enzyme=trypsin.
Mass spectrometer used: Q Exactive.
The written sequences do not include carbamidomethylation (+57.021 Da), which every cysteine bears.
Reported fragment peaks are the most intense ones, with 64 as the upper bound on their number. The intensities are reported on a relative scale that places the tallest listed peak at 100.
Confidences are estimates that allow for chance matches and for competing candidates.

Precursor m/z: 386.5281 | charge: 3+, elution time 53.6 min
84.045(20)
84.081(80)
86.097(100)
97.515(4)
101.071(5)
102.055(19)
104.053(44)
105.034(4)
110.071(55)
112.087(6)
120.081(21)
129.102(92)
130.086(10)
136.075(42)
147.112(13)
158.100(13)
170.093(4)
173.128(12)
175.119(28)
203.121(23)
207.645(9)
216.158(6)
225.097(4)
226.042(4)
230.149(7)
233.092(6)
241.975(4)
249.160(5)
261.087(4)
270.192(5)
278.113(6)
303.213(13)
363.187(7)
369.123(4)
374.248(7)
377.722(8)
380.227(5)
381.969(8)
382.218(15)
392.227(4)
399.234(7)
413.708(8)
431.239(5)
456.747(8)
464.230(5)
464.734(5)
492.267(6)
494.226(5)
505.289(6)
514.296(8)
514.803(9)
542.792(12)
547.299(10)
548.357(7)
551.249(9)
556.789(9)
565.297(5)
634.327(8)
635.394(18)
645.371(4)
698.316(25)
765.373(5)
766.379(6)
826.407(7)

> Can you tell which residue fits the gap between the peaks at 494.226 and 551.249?
gap=57.023; residue=glycine (G); residue mass=57.021

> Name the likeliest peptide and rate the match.
MVTKFGMSEK (0.99)

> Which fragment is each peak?
- immonium E-H2O, 84.045
- immonium K-NH3, 84.081
- immonium E, 102.055
- immonium M, 104.053
- immonium F, 120.081
- y(1)-H2O, 129.102
- y(1)-NH3, 130.086
- y(1), 147.112
- a(2), 203.121
- y(3), 363.187
- y(7)(2+), 413.708
- y(8)(2+), 464.230
- y(8)(2+)+i, 464.734
- y(4), 494.226
- y(5), 551.249
- y(6), 698.316
- y(7), 826.407
Looks chimeric with: IYNMEMARK (3+), giving y(2) 303.213, y(3) 374.248, y(4) 505.289, y(5) 634.327, y(6) 765.373